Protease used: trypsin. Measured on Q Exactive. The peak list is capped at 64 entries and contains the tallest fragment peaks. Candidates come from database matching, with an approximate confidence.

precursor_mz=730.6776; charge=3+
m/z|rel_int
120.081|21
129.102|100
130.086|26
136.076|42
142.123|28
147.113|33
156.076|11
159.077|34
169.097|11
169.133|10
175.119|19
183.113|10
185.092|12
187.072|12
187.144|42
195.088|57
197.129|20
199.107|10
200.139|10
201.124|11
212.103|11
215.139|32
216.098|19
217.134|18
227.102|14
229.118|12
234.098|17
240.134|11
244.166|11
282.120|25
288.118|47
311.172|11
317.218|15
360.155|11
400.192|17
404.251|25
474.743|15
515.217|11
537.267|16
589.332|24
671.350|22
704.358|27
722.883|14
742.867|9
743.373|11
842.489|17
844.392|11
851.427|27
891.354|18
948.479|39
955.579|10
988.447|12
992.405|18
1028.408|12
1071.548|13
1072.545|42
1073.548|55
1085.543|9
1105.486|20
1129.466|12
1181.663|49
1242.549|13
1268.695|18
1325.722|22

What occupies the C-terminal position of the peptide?
Lysine [K].

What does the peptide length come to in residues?
Length: 20 residues.

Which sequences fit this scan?
ITNFDDGRADHPFDNASGLK (confidence 0.99)

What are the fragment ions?
mz,ion
129.102,y1-18
187.144,a2
948.479,y9
147.113,y1
215.139,b2
704.358,y7
851.427,y8
130.086,y1-17
404.251,y4
589.332,y6
120.081,immonium F
197.129,b2-18
1105.486,b10
216.098,internal ASG
400.192,internal DGRA
317.218,y3
474.743,y9(2+)
1242.549,b11
988.447,y18(2+)
360.155,internal PFD
743.373,y14(2+) M+1
311.172,b3-18
1085.543,y10
742.867,y14(2+)

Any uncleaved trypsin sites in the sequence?
Yes, 1; the enzyme did not cut after R8.

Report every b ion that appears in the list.
b2, b10 and b11.

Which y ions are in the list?
y1, y3, y4, y6, y7, y8, y9, y10, y14 and y18.

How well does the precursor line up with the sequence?
Error -1.3 ppm vs. calculated m/z 730.6785.